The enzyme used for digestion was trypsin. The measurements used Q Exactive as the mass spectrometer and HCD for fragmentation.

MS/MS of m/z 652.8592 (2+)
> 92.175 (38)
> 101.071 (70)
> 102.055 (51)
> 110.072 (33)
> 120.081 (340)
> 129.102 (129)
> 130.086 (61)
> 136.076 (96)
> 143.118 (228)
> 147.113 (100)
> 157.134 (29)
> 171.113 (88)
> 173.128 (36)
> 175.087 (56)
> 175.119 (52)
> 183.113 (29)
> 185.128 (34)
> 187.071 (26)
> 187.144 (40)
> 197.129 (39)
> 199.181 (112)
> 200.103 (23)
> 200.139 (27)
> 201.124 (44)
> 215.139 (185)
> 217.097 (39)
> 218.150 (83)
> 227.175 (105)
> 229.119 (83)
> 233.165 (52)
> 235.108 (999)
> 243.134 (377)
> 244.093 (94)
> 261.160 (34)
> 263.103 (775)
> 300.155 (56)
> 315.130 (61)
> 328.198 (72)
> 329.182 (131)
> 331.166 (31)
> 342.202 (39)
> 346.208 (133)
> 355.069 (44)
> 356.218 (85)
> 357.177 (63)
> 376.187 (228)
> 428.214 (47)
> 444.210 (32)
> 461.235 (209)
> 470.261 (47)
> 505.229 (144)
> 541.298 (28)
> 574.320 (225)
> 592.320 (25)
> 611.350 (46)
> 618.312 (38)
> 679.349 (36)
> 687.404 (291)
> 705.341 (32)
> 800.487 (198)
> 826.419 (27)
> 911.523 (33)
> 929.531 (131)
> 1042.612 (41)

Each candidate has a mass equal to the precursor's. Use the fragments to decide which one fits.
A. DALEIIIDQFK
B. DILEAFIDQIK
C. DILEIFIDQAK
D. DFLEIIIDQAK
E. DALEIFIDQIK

DFLEIIIDQAK, listed as D. Match counts for b and y ions: 3 for A, 3 for B, 7 for C, 13 for D and 3 for E.

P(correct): 0.99
Assigned peaks: 147.113 is y1, 218.150 is y2, 346.208 is y3, 461.235 is y4, 574.320 is y5, 687.404 is y6, 800.487 is y7, 929.531 is y8, 1042.612 is y9, 263.103 is b2, 376.187 is b3, 505.229 is b4, 618.312 is b5, 129.102 is y1-H2O, 130.086 is y1-NH3, 200.139 is y2-H2O, 201.124 is y2-NH3, 328.198 is y3-H2O, 329.182 is y3-NH3, 444.210 is y4-NH3, 911.523 is y8-H2O, 235.108 is a2, 199.181 is int II-CO, 200.103 is int QA, 215.139 is int LE-CO, 227.175 is int II, 229.119 is int ID, 233.165 is int FL-CO, 243.134 is int LE, 244.093 is int DQ, 261.160 is int FL, 315.130 is int DQA, 342.202 is int IID, 356.218 is int LEI, 357.177 is int IDQ, 428.214 is int IDQA, 470.261 is int IIDQ, 101.071 is imm(Q), 102.055 is imm(E), 120.081 is imm(F)
Looks chimeric with: EGINC[Carbamidomethyl]NLTLLFSFAQAR, charge 3, m/z 652.00; its peaks: 175.119 is y1, 187.071 is b2, 300.155 is b3, 592.320 is y5, 679.349 is y6, 826.419 is y7